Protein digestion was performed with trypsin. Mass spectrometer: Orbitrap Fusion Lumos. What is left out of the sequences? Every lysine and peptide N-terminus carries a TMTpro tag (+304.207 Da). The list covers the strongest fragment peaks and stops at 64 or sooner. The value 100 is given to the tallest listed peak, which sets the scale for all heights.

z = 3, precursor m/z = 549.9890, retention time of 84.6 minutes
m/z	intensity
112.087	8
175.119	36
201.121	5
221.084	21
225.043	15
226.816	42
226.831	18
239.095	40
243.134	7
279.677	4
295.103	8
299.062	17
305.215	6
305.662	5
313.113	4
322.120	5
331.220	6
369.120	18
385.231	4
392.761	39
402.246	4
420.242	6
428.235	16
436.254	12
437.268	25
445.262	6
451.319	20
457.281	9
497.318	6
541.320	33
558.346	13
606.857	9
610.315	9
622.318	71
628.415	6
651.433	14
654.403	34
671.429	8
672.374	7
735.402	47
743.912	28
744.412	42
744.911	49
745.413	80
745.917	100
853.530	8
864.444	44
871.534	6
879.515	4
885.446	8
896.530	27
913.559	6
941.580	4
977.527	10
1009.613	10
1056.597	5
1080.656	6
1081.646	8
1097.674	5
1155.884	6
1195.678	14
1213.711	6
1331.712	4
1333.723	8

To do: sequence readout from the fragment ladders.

Precursor m/z 549.9890, charge 3+, neutral mass 1646.945 Da.

For the y series, read from the C-terminus and start from water plus a proton (19.018):
y1 175.119: +156.101 = R
y2 331.220: +156.101 = R
y3 445.262: +114.042 = N
y4 558.346: +113.084 = L/I
y5 671.429: +113.083 = L/I
y7 913.559: +242.130 = a gap that could be E + L/I
y9 1097.674: +184.115 = a gap that could be A + L/I
From the final y ion to the whole peptide (MH+): 550.28 = a gap that could be D + M, after taking off the terminal +304.21

b ladder as read from the N-terminus, with a proton (1.007) as the base:
b1 436.254: +435.247 = M with the terminal +304.21
b 622.318: +186.064 = a gap that could be W, or A + D, or E + G
b 735.402: +113.084 = L/I
b 864.444: +129.042 = E
b 977.527: +113.083 = L/I

Joining the ladders at b 436.254 and y 1097.674: 115.03 = D
Joining the ladders at b 622.318 and y 1097.674: 71.03 = A

Peptide match MDALELLINRR; calc. mass 1646.946 Da. The mass differences alone cannot distinguish L from I.

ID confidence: 0.99
Annotated peaks: [(175.12, "y1+"), (331.22, "y2+"), (445.26, "y3+"), (558.35, "y4+"), (279.68, "y4++"), (671.43, "y5+"), (392.76, "y6++"), (913.56, "y7+"), (457.28, "y7++"), (1097.67, "y9+"), (606.86, "y10++"), (436.25, "b1+"), (622.32, "b3+"), (735.40, "b4+"), (864.44, "b5+"), (977.53, "b6+"), (428.24, "y3-NH3+"), (541.32, "y4-NH3+"), (654.40, "y5-NH3+"), (896.53, "y7-NH3+"), (1009.61, "y8-NH3+"), (1080.66, "y9-NH3+"), (1195.68, "y10-NH3+"), (243.13, "internal-LE"), (497.32, "internal-LINR"), (112.09, "immonium R-NH3"), (305.22, "whole tag")]